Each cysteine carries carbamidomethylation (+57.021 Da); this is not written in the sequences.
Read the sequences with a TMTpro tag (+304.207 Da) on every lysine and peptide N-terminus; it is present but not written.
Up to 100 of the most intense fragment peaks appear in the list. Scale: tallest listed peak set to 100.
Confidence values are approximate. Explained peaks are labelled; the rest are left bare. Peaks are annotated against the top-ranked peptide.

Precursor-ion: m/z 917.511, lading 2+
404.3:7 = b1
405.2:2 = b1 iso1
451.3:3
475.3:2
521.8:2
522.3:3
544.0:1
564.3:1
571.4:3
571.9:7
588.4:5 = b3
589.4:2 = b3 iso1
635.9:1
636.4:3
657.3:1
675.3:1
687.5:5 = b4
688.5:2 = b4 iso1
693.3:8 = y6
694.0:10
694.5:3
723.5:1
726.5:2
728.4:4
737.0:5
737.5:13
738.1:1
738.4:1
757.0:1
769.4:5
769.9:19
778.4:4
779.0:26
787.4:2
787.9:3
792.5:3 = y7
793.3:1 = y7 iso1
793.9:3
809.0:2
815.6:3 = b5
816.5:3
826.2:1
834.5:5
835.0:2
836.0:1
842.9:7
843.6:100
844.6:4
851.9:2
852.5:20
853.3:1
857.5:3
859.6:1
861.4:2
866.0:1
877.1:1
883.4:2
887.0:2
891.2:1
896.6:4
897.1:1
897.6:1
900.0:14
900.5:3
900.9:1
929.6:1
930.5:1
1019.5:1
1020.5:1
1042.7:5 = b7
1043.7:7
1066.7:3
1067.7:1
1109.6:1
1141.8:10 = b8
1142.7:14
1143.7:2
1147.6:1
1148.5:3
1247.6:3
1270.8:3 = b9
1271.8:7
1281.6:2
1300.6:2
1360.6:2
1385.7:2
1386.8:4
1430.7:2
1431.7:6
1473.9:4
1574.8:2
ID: VALVQNLVEDSTEL
Estimated confidence: 0.90
Other candidates: none
Theoretical neutral mass: 1833.0056 Da; Share of listed intensity explained: 12%; Species: Streptomyces formicae; Neutral mass: 1833.007 Da; Cleavage: one end was not made by the enzyme

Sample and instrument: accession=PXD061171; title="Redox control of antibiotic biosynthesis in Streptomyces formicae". The sample was sourced from Streptomyces formicae. Sample details: material: whole-cell biomass; medium: SFM agar; time: 5 days growth. Protein digestion was performed with trypsin. Precursors were fragmented using CID; instrument: Orbitrap Eclipse. Expect fragment mass errors of up to 0.5 m/z.